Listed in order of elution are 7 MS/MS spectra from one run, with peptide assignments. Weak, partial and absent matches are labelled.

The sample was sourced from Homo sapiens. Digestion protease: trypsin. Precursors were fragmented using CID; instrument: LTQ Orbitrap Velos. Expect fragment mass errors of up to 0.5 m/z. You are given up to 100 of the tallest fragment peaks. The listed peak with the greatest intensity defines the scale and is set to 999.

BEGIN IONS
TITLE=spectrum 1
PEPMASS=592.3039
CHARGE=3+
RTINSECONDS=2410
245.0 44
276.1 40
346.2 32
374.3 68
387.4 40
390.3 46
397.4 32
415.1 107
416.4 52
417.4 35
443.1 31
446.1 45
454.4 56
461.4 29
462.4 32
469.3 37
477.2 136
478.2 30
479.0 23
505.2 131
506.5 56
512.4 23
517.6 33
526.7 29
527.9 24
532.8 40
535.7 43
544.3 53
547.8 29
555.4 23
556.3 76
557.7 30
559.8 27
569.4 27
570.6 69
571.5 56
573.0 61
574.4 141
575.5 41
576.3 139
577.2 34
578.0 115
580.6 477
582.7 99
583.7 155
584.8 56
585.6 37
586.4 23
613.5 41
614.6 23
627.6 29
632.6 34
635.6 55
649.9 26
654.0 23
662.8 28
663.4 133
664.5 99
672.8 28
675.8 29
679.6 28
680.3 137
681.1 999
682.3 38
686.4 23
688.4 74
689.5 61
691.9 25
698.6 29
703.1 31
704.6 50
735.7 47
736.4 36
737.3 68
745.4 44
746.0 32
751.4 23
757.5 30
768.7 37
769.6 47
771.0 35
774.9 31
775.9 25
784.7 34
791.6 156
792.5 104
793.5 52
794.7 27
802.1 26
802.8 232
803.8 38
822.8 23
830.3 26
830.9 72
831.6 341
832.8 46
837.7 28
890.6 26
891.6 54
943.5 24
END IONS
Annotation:
276.1: y2
505.2: y4
663.4: y6
681.1: y12++
802.8: y14++
831.6: y15++
415.1: b4
737.3: b7
Peptide candidates:
1. IGDEPPKVFQ[+0.9840]ASTQTR (prob. 80%)
2. IGDEPPKVFQASTQ[+0.9840]TR (prob. 10%)
The doubt is over which residue is modified.

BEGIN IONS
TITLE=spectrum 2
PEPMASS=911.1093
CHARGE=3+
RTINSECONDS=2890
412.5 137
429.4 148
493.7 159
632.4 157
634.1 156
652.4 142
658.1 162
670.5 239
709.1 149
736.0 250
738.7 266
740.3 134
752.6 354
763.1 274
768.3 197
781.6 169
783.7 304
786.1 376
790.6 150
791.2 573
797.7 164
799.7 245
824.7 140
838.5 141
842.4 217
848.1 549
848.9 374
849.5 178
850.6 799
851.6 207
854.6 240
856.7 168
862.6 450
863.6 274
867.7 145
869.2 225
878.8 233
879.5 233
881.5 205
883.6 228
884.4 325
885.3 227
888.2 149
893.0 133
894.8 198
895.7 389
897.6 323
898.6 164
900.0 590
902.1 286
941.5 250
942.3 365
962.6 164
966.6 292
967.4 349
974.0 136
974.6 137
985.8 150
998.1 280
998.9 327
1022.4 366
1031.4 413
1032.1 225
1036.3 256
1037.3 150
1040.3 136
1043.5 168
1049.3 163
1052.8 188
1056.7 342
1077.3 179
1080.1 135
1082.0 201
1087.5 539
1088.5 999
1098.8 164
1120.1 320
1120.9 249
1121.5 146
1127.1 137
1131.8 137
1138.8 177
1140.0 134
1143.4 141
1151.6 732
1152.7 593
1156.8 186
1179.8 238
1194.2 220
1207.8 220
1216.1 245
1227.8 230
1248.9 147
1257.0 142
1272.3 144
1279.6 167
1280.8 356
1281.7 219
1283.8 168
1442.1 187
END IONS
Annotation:
850.6: y7
1151.6: y10
1279.6: y11
709.1: y12++
752.6: y13++
966.6: y16++
1031.4: y17++
1087.5: y18++
1216.1: y20++
1280.8: y21++
670.5: b6
658.1: b11++
790.6: b13++
848.1: b14++
883.6: b15++
652.4: b6-H2O
851.6: y7 isotope
1152.7: y10 isotope
Peptide candidates:
1. AVEEKIEWLESHQDADIEDFKAK at M+1 (prob. 90%)

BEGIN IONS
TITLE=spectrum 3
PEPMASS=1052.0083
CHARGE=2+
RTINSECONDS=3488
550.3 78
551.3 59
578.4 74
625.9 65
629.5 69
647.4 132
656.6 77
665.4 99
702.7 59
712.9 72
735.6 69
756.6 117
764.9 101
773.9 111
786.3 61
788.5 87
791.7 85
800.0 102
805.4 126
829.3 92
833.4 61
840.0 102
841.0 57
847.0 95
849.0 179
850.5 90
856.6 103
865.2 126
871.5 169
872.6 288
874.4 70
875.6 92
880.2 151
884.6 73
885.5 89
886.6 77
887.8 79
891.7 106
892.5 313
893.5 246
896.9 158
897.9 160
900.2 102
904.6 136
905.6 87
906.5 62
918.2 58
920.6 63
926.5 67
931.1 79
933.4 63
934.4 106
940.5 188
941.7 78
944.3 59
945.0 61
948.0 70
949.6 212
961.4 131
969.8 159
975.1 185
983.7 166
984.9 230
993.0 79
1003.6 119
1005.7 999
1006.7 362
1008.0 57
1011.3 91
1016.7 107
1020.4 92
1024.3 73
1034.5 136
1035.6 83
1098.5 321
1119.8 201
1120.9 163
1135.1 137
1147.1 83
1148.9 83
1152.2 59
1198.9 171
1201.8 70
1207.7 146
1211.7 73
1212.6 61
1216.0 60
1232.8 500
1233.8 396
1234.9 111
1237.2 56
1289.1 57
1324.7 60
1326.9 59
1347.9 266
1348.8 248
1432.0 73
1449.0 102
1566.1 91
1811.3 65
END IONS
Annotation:
756.6: y7
871.5: y8
1098.5: y10
1211.7: y11
1324.7: y12
550.3: b5
665.4: b6
892.5: b8
1005.7: b9
1119.8: b10
1232.8: b11
1347.9: b12
647.4: b6-H2O
875.6: b8-NH3
1432.0: b13-NH3
1006.7: b9 isotope
1120.9: b10 isotope
1212.6: y11 isotope
1233.8: b11 isotope
1348.8: b12 isotope
Peptide candidates:
1. SLVLHDNLINLDTDM[+15.9949]VSST (prob. 99%)

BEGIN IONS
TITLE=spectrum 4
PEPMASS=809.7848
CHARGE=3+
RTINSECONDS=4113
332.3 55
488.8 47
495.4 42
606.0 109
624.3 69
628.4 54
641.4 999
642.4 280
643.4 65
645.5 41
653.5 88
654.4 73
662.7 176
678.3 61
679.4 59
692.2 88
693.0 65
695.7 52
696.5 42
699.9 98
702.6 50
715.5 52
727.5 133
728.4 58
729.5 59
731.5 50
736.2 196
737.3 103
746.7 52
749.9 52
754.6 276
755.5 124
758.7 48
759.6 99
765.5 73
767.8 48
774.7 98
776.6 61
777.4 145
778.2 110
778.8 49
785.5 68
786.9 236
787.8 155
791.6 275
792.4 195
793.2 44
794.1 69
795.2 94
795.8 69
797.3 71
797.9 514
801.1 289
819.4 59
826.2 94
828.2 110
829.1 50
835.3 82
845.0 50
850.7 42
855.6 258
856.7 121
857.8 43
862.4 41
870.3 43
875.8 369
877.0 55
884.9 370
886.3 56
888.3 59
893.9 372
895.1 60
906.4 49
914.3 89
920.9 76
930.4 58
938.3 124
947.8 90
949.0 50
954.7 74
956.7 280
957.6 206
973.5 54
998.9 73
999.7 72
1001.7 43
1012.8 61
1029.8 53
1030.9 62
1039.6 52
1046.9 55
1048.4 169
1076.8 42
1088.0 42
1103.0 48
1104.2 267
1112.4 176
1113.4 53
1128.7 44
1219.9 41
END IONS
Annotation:
332.3: y3
641.4: y6
754.6: y7
855.6: y8
956.7: y9
786.9: b14++
893.9: b16++
727.5: b13-H2O++
642.4: y6 isotope
755.5: y7 isotope
856.7: y8 isotope
957.6: y9 isotope
Peptide candidates:
1. Q[+0.9840]EIEKPVAVSELFTTLPIVQGK (prob. 45%)
2. QEIEKPVAVSELFTTLPIVQGK at M+1 (prob. 25%)
Either deamidation, or the instrument picked a heavier isotope.

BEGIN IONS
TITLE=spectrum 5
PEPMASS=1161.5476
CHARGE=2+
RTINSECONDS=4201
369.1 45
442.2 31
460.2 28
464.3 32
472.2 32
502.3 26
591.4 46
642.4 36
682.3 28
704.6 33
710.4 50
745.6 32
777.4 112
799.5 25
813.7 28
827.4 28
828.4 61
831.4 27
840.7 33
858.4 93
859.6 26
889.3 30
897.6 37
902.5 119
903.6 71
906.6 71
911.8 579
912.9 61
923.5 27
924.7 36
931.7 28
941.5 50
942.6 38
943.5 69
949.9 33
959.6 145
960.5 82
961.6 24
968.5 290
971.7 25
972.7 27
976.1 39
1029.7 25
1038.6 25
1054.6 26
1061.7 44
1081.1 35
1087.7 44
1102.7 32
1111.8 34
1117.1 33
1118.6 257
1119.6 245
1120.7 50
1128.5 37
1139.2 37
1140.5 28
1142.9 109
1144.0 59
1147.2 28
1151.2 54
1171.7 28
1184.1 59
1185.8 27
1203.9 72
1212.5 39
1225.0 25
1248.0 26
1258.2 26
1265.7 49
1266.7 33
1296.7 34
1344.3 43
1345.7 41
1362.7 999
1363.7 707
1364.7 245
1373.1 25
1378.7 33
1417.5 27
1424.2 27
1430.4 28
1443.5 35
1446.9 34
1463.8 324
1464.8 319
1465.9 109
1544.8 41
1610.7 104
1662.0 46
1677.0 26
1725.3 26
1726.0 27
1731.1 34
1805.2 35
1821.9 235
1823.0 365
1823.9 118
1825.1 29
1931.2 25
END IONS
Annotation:
591.4: y5
777.4: y6
906.6: y7
1118.6: y9
1265.7: y10
1362.7: y11
1463.8: y12
1610.7: y13
1821.9: y15
911.8: y15++
858.4: b8
959.6: b9
1544.8: b14
1345.7: y11-NH3
902.5: y15-H2O++
941.5: b9-H2O
1038.6: b10-H2O
960.5: b9 isotope
1266.7: y10 isotope
1363.7: y11 isotope
1464.8: y12 isotope
Peptide candidates:
1. SLADLPNFTPFPDEWTVEDK at M+1 (prob. 90%)

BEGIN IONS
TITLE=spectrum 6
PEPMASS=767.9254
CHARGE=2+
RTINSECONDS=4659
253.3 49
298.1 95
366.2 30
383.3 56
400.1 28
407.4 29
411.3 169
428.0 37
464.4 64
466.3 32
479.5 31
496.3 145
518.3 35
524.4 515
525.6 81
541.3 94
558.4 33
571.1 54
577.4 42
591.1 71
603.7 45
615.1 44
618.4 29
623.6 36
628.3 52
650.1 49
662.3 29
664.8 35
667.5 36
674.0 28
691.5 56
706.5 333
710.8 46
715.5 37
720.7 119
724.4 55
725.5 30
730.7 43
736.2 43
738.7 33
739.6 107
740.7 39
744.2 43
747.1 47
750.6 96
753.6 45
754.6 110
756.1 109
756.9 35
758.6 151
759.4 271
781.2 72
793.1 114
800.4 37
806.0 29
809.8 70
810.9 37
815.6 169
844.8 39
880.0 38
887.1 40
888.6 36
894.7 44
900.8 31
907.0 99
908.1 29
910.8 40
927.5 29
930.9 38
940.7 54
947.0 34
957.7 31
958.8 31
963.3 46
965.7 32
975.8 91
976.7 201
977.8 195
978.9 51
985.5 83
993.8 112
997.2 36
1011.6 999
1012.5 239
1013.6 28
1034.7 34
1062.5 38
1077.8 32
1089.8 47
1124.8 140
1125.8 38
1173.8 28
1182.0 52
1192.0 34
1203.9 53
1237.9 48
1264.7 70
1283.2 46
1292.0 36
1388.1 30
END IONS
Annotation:
253.3: y2
558.4: y5
815.6: y7
1011.6: y9
1124.8: y10
1237.9: y11
298.1: b3
411.3: b4
524.4: b5
720.7: b7
1034.7: b10
541.3: y5-NH3
603.7: b6-H2O
525.6: b5 isotope
1012.5: y9 isotope
1125.8: y10 isotope
Peptide candidates:
1. ALLLLPVEQGFTFS (prob. 99%)

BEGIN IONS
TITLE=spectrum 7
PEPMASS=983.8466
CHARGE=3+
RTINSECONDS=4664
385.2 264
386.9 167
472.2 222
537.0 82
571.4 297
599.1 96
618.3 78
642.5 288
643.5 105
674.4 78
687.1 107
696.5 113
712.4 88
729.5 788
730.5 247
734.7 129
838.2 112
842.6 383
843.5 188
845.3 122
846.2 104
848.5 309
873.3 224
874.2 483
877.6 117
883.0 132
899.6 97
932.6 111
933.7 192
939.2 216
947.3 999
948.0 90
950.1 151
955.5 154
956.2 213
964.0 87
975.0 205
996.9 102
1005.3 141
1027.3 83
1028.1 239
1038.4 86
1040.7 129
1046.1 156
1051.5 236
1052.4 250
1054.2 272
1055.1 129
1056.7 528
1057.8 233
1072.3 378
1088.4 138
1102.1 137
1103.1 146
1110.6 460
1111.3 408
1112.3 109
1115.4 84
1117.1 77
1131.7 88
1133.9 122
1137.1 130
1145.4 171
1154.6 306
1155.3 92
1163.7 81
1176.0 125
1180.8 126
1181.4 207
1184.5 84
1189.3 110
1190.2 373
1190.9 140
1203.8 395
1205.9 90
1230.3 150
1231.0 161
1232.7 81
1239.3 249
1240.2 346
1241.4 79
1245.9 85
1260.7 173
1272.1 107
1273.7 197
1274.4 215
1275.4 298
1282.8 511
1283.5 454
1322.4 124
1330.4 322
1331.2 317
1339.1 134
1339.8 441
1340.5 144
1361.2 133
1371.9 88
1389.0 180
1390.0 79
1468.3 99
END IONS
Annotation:
385.2: y3
571.4: y5
642.5: y6
729.5: y7
842.6: y8
955.5: y9
1056.7: y10
1203.8: y11
1282.8: y23++
848.5: b8
1260.7: b12
874.2: b16++
947.3: b17++
1111.3: b20++
1154.6: b21++
1190.2: b22++
1283.5: b24++
1339.8: b25++
712.4: y7-NH3
1232.7: a12
643.5: y6 isotope
730.5: y7 isotope
843.5: y8 isotope
1057.8: y10 isotope
Peptide candidates:
1. VTGQHPEVPPAFWN[+0.9840]NAFTLLSAVSLPR (prob. 50%)
2. VTGQHPEVPPAFWNN[+0.9840]AFTLLSAVSLPR (prob. 40%)
3. VTGQHPEVPPAFWNNAFTLLSAVSLPR at M+1 (prob. 5%)